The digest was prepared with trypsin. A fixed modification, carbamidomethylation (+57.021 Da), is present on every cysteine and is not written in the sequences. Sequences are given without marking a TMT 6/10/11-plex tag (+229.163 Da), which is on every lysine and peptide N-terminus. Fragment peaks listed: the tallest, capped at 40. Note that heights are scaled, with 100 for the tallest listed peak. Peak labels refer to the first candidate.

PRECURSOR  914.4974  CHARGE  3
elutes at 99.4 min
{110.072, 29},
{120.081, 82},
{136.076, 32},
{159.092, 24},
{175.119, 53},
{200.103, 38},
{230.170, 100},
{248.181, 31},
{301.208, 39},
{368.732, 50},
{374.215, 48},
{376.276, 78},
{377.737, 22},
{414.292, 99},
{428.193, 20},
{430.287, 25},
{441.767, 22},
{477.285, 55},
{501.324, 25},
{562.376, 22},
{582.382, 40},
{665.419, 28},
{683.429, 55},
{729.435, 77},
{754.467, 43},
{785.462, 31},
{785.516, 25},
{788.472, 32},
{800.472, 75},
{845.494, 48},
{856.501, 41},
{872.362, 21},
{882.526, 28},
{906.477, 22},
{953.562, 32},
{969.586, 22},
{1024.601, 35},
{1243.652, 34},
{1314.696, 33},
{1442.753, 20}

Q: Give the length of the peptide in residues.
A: The peptide has 24 residues.

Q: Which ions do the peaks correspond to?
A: 175.119 y1 +R | 374.215 y3 +AQ | 785.462 y7 | 856.501 y8 +A | 969.586 y9 +L | 1243.652 y11 +NC | 1314.696 y12 +A | 1442.753 y13 +Q | 301.208 b1 +A | 414.292 b2 +I | 582.382 b4 +PA | 683.429 b5 +T | 754.467 b6 +A | 882.526 b7 +Q | 953.562 b8 +A | 1024.601 b9 +A | 665.419 b5-H2O | 200.103 internal AQ | 120.081 imm F | 230.170 whole tag

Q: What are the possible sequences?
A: AIPATAQAAFQQANCLAANLIAQR
Probability: 99%

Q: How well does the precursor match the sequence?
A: The deviation from the calculated m/z of 914.4955 is +2.1 ppm.

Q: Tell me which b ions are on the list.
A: b1, b2, b4, b5, b6, b7, b8 and b9.

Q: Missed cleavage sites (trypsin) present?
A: None present.